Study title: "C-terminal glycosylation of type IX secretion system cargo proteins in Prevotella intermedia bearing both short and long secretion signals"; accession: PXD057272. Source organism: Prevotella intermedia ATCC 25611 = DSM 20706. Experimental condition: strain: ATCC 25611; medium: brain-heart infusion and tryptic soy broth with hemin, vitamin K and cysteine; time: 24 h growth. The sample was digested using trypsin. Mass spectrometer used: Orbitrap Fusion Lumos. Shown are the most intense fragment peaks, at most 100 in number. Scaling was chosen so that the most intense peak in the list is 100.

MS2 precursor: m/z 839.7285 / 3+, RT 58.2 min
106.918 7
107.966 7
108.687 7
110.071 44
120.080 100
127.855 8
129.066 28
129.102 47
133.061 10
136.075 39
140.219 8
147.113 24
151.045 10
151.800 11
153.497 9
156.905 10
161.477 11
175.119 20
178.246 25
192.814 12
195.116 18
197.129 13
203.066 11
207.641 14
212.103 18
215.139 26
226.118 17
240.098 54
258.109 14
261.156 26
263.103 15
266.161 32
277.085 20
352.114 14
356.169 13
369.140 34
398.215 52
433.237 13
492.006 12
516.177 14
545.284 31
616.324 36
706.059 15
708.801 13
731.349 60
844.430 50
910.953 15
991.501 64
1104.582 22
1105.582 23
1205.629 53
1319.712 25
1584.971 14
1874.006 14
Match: EQEM[Oxidation]TSQSDFITLFIDAFHKN
Certainty: 0.99
Competing matches: none close
Mods: oxidation on M4
Molecular formula: C111H165N27O38S
Theoretical neutral mass: 2516.1530 Da
Backbone bonds with an ion: 11 of 20
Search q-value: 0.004
Annotated peaks:
120.08 imm F
991.50 y8
731.35 y6
240.10 b2-H2O
1205.63 y10
398.22 y3
844.43 y7
110.07 imm H
616.32 y5
369.14 b3-H2O
266.16 int. HK
545.28 y4
215.14 int. IT
261.16 y2
1105.58 y9 isotope
1104.58 y9
277.09 int. EM[Oxidation]
263.10 int. DF
258.11 b2
516.18 b4-H2O
197.13 int. IT-H2O
203.07 int. SD
133.06 y1